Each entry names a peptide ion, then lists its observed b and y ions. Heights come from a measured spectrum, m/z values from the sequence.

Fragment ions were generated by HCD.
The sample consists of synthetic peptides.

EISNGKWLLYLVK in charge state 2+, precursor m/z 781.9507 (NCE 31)
147.11	47	y1
243.13	21	b2
246.18	44	y2
359.27	44	y3
522.33	63	y4
560.35	4	y9(2+)
617.37	8	y10(2+)
629.33	12	b6
635.41	44	y5
660.89	59	y11(2+)
717.43	5	y12(2+)
748.50	48	y6
815.40	6	b7
928.49	10	b8
934.58	100	y7
1041.57	9	b9
1204.64	6	b10
1233.74	19	y10
1317.72	5	b11
1320.77	37	y11

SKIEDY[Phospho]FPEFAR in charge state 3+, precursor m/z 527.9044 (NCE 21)
175.12	1	y1
216.13	2	b2
246.16	2	y2
310.16	100	y5(2+)
383.70	6	y6(2+)
393.22	18	y3
408.66	11	b6(2+)
458.26	2	b4
482.20	3	b7(2+)
522.27	16	y4
530.72	3	b8(2+)
573.29	3	b5
595.24	2	b9(2+)
619.32	92	y5
683.79	1	y10(2+)
766.39	2	y6
816.32	68	b6
963.39	49	b7

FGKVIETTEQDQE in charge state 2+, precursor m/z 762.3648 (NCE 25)
148.06	14	y1
205.10	3	b2
276.12	40	y2
333.19	25	b3
391.15	30	y3
432.26	48	b4
503.27	5	b9(2+)
519.20	26	y4
545.34	100	b5
567.30	10	b10(2+)
624.81	37	b11(2+)
648.25	12	y5
674.39	64	b6
688.84	90	b12(2+)
749.29	18	y6
775.43	37	b7
850.34	21	y7
876.48	21	b8
979.39	21	y8
1005.53	28	b9
1092.47	5	y9
1133.58	30	b10
1191.54	2	y10
1248.61	36	b11
1376.65	5	y12

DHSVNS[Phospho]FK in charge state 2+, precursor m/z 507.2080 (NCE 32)
147.11	56	y1
253.09	100	b2
294.18	15	y2
340.13	16	b3
439.19	6	b4
553.24	7	b5
761.32	27	y6

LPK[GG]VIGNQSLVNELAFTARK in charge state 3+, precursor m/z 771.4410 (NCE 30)
147.11	8	y1
211.14	7	b2
303.21	4	y2
347.21	4	y6(2+)
374.25	9	y3
403.75	6	y7(2+)
418.75	5	b7(2+)
453.28	37	b3
468.27	3	y8(2+)
475.30	22	y4
482.78	11	b8(2+)
525.29	16	y9(2+)
526.30	32	b9(2+)
552.35	30	b4
574.82	19	y10(2+)
582.84	14	b10(2+)
622.37	52	y5
631.37	9	y11(2+)
632.37	11	b11(2+)
665.43	22	b5
674.88	8	y12(2+)
689.40	8	b12(2+)
693.40	100	y6
722.46	5	b6
738.91	3	y13(2+)
753.92	26	b13(2+)
806.49	63	y7
810.46	3	b14(2+)
824.44	26	y15(2+)
836.50	10	b7
880.99	25	y16(2+)
930.52	22	y17(2+)
935.53	34	y8
964.56	11	b8
1049.57	98	y9
1051.59	48	b9
1100.12	4	y19(2+)
1148.64	50	y10
1164.67	16	b10
1261.73	12	y11
1263.74	9	b11
1348.76	7	y12

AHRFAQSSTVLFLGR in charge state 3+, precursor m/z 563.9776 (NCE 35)
175.12	27	y1
209.10	13	b2
232.14	14	y2
246.65	1	y4(2+)
256.64	4	b4(2+)
292.16	7	b5(2+)
345.22	29	y3
356.19	35	b6(2+)
365.20	9	b3
399.70	24	b7(2+)
443.22	10	b8(2+)
492.29	83	y4
493.74	11	b9(2+)
512.27	6	b4
543.28	4	b10(2+)
583.31	16	b5
599.82	2	b11(2+)
605.38	100	y5
704.45	34	y6
711.37	16	b6
741.41	7	y13(2+)
798.40	5	b7
805.49	22	y7
809.94	2	y14(2+)
885.43	4	b8
892.53	10	y8
979.56	9	y9
986.48	8	b9
1085.55	6	b10

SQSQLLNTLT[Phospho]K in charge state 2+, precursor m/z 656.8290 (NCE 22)
147.11	5	y1
216.10	82	b2
303.13	12	b3
328.13	8	y2
431.19	10	b4
441.21	3	y3
542.26	12	y4
544.27	20	b5
549.28	14	y9(2+)
613.31	6	y10(2+)
769.39	38	y6
771.40	6	b7
872.45	3	b8
882.47	33	y7
985.53	5	b9
1010.53	9	y8
1097.56	100	y9

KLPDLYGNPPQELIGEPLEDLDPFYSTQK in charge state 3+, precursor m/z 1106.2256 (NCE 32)
147.11	3	y1
242.19	7	b2
275.17	4	y2
376.22	10	y3
435.72	2	y7(2+)
454.27	3	b4
463.25	28	y4
499.77	2	b9(2+)
548.30	3	b10(2+)
567.35	5	b5
612.32	5	b11(2+)
626.31	17	y5
676.85	26	b12(2+)
728.35	1	y12(2+)
730.41	6	b6
733.39	13	b13(2+)
773.38	7	y6
776.88	26	y13(2+)
787.43	4	b7
789.93	4	b14(2+)
818.44	3	b15(2+)
870.44	100	y7
882.96	4	b16(2+)
901.48	40	b8
985.46	20	y8
998.53	6	b9
1095.58	1	b10
1098.55	10	y9
1208.60	8	y21(2+)
1213.57	15	y10
1223.64	4	b11
1342.62	13	y11
1352.68	9	b12
1455.70	4	y12
1465.77	8	b13
1552.75	27	y13
1578.85	5	b14
1635.87	2	b15
1681.80	1	y14
1738.82	8	y15
1764.92	7	b16
1851.90	2	y16

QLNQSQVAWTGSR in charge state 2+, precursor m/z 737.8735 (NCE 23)
175.12	5	y1
242.15	32	b2
262.15	4	y2
319.17	28	y3
339.17	12	y6(2+)
356.19	19	b3
420.22	63	y4
484.25	11	b4
560.28	5	y10(2+)
571.28	9	b5
606.30	63	y5
617.30	21	y11(2+)
673.84	5	y12(2+)
677.34	100	y6
699.34	7	b6
776.40	51	y7
798.41	12	b7
869.45	9	b8
904.46	33	y8
991.50	61	y9
1055.53	7	b9
1119.55	18	y10
1156.57	5	b10
1233.60	56	y11
1346.68	2	y12